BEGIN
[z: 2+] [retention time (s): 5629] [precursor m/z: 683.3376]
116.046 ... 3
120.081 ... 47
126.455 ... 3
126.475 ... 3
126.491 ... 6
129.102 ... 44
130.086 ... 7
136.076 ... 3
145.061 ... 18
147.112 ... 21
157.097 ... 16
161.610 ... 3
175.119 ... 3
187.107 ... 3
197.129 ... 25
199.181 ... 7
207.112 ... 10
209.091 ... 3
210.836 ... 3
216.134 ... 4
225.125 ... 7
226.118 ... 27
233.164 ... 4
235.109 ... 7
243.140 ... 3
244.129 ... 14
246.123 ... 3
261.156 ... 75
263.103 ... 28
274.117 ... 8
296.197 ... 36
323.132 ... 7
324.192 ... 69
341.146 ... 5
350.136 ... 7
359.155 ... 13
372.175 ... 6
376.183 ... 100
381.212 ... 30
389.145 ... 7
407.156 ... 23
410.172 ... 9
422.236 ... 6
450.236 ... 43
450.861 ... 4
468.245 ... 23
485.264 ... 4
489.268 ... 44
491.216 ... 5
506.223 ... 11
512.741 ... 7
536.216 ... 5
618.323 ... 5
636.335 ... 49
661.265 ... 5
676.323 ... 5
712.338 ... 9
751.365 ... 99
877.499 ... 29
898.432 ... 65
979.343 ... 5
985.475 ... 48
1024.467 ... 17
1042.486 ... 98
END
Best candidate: [-17.0265]-QLVGSFDFIDNK
Reliability: confident, 99%
Molecular formula: C63H92N14O20; Monoisotopic mass: 1364.6612 Da; Explained intensity: 86%; Bonds covered: 10 of 11; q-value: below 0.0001; Species: Sordaria macrospora; Precursor neutral mass: 1364.661 Da
Peaks accounted for: 147.112 y1; 261.156 y2; 376.183 y3; 489.268 y4; 636.335 y5; 751.365 y6; 898.432 y7; 985.475 y8; 1042.486 y9; 225.125 b2; 324.192 b3; 381.212 b4; 468.245 b5; 129.102 y1-H2O; 130.086 y1-NH3; 244.129 y2-NH3; 359.155 y3-NH3; 618.323 y5-H2O; 1024.467 y9-H2O; 512.741 y9-H2O^2; 207.112 b2-H2O; 450.236 b5-H2O; 712.338 b7-H2O; 197.129 a2; 296.197 a3; 145.061 int GS; 157.097 int VG; 235.109 int SF; 263.103 int FD; 350.136 int SFD; 407.156 int GSFD; 410.172 int FDF; 491.216 int DFID; 120.081 F immonium

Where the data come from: The sample analysed here came from Sordaria macrospora. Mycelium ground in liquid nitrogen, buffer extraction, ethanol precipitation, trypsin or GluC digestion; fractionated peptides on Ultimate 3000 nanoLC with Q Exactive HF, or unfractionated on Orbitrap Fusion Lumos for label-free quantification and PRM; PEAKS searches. Sample details: strain: R19027 (wild type); genotype: wild type; genome: PRJNA391581; material: mycelium; time: 7 days; medium: BMM liquid medium; method: trypsin digestion, pH 8. The sample was digested using trypsin.